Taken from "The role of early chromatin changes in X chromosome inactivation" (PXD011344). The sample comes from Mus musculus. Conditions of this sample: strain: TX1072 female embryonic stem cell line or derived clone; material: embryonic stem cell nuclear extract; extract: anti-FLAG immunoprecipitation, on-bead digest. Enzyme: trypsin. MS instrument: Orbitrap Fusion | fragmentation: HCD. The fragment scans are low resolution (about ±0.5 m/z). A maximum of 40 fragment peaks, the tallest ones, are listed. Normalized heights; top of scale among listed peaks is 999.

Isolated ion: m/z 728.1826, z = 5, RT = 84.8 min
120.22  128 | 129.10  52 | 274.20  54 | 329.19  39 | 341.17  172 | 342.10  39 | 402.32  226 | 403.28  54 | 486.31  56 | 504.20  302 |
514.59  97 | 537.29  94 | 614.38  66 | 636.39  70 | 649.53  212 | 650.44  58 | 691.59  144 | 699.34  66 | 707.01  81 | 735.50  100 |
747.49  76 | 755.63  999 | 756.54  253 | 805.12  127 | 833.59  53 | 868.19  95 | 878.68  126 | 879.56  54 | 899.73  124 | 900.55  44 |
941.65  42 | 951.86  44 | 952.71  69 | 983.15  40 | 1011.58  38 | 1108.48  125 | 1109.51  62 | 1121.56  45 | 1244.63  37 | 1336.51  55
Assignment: LSQYLDSSQVKPLFQFFVPDALNDRNPDVRK
Confidence in the match: 90%
Elemental formula: C165H254N44O49; Calculated monoisotopic mass: 3635.8736 Da; Precursor mass error: +0.8 ppm; Explained intensity: 51%; Order not shown by the fragments: L1-Q3, Y4-L5, D6-V10, K11-Q15, A21-N26, P27-D28, V29-K31
Fragment ions: y_13²⁺ (755.63), y_3 (402.32), y_11²⁺ (649.53), imm F (120.22), y_14²⁺ (805.12), y_15²⁺ (878.68), b_15²⁺ (868.19), y_12²⁺ (707.01), y_5 (614.38), y_3+i (403.28), y_1-H2O (129.10), b_10 (1121.56), y_16²⁺ (951.86), b_16²⁺ (941.65), b_3 (329.19), y_26³⁺ (1011.58)